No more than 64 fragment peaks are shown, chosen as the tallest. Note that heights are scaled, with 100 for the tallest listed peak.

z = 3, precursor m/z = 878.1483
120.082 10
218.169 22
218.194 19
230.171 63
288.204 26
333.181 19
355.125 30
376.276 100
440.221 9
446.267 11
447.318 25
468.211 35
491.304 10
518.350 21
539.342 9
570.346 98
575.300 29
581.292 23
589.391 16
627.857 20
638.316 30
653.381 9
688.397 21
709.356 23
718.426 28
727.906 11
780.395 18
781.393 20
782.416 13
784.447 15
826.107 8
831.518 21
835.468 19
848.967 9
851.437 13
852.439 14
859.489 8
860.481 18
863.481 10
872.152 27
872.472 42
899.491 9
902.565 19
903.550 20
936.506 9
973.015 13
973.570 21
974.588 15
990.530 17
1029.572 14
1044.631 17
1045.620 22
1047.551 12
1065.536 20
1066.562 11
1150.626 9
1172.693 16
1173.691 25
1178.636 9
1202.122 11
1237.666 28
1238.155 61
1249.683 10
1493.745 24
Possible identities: {"[+229.1629]-CLELFTELAEDK[+229.1629]ENYK[+229.1629]": 0.99}
Monoisotopic mass: 2631.4074 Da | Mass error: +5.9 ppm | Share of listed intensity explained: 51% | Backbone bonds with an ion: 15 of 15 | Order not fixed by the main ion series: none
Assigned peaks: y1 (376.276); y5++ (570.346); intact tag (230.171); precursor-NH3+++ (872.472); b3 (575.300); y6-NH3 (1237.666); precursor-H2O+++ (872.152); b11 (1493.745); b4 (688.397); b7 (1065.536); y6++ (627.857); b5 (835.468); b1 (333.181); b13++ (990.530); y9++ (784.447); y13++ (1029.572); y12++ (973.015); y4 (782.416); b14++ (1047.551); y8++ (727.906); b2 (446.267); Imm-F (120.082); b9 (1249.683); b6 (936.506); b8 (1178.636); y3 (653.381); y11++ (899.491); y2 (539.342); y10++ (848.967); y15++ (1150.626)

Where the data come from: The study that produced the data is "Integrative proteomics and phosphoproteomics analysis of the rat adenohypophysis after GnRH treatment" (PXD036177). Organism(s): Rattus norvegicus. Sample details: material: adenohypophysis; multiplexed conditions: negative control and GnRH (gonadorelin) treated. Digestion was done with trypsin. Note that the data were acquired on Q Exactive HF with HCD fragmentation.